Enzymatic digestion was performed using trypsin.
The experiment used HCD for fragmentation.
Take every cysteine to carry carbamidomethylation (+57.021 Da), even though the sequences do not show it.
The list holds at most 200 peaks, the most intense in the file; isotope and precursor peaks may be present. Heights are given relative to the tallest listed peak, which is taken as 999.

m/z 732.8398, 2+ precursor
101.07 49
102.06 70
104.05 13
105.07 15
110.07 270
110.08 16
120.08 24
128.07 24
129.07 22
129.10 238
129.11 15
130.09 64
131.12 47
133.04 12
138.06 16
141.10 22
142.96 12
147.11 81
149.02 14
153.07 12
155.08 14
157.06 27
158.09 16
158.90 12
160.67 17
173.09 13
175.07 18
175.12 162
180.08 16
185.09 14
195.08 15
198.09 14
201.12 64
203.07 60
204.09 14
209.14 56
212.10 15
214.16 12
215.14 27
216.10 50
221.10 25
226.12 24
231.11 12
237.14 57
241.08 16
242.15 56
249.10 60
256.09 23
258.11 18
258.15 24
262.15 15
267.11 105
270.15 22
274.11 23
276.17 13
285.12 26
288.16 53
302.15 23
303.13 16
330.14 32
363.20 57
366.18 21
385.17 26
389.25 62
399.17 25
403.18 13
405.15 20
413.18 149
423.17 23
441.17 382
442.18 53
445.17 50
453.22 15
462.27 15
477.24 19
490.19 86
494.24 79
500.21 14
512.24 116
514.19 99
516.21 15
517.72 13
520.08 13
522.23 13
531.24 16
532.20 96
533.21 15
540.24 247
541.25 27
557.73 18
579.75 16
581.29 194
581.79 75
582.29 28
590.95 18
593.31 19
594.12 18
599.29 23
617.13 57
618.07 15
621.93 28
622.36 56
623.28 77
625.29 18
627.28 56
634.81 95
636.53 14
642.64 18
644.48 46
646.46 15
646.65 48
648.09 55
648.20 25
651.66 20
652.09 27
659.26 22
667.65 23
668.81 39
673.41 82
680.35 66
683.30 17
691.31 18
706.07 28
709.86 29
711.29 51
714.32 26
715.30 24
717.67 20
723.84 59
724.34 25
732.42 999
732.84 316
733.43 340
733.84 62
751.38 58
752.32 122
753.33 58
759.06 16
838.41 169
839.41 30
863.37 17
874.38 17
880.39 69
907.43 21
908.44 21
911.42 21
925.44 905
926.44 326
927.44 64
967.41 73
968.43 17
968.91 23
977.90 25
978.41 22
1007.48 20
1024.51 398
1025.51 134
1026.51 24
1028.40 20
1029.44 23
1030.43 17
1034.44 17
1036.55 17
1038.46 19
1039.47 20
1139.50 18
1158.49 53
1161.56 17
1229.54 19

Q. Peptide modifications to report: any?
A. No.

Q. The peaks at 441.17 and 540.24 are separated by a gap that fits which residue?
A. Gap: 99.07 | Match: valine (V) | Residue mass: 99.07

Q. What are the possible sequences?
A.
1) SSEHVSSASMSLSR [high]

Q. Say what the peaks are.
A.
* 102.06 = E immonium
* 104.05 = M immonium
* 110.07 = H immonium
* 157.06 = b2-H2O
* 158.09 = y1-NH3
* 175.07 = b2
* 175.12 = y1
* 201.12 = int. SL
* 209.14 = int. HV-CO
* 237.14 = int. HV
* 249.10 = int. EH-H2O
* 262.15 = y2
* 267.11 = int. EH
* 270.15 = int. SLS-H2O
* 288.16 = int. SLS
* 413.18 = a4
* 423.17 = b4-H2O
* 441.17 = b4
* 442.18 = b4 iso1
* 462.27 = y4
* 512.24 = a5
* 522.23 = b5-H2O
* 540.24 = b5
* 581.29 = y11^2
* 581.79 = y11^2 iso1
* 582.29 = y11^2 iso2
* 593.31 = y5
* 627.28 = b6
* 680.35 = y6
* 723.84 = parent-H2O^2
* 724.34 = parent-NH3^2
* 732.84 = parent^2
* 751.38 = y7
* 838.41 = y8
* 839.41 = y8 iso1
* 907.43 = y9-H2O
* 908.44 = y9-H2O iso1
* 925.44 = y9
* 926.44 = y9 iso1
* 927.44 = y9 iso2
* 1007.48 = y10-NH3
* 1024.51 = y10
* 1025.51 = y10 iso1
* 1026.51 = y10 iso2
* 1161.56 = y11

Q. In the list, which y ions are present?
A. y1, y2, y4, y5, y6, y7, y8, y9, y10 and y11.

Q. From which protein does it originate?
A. Golgi-associated RAB2 interactor protein 4 (GARIN4, Q8IYT1), residues 351 to 364.